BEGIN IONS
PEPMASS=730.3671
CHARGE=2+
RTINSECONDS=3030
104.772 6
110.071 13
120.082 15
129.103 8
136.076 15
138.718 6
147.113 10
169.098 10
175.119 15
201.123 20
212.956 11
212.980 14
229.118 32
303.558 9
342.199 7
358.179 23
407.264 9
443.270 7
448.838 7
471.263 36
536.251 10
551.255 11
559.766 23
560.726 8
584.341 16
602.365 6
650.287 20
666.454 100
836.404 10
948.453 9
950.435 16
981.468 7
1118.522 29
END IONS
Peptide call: DLLPANSVNP[Oxidation]M[Oxidation]TR
Match probability: 75%
Other possibilities: none
Measured neutral mass: 1458.720 Da
Fragment matches: 175.119 y1, 201.123 a2, 229.118 b2, 342.199 b3, 536.251 y4, 551.255 y10-NH3(2+), 559.766 y10(2+), 650.287 y5, 836.404 y7, 950.435 y8, 1118.522 y10

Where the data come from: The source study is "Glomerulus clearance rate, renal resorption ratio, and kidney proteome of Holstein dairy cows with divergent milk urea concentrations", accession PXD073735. The sample analysed here came from Bos taurus. Conditions of this sample: strain: German Holstein; material: kidney cortex and medulla; medium: total mixed ration, 15% crude protein. Protein digestion was performed with trypsin. MS/MS acquired on Q Exactive HF.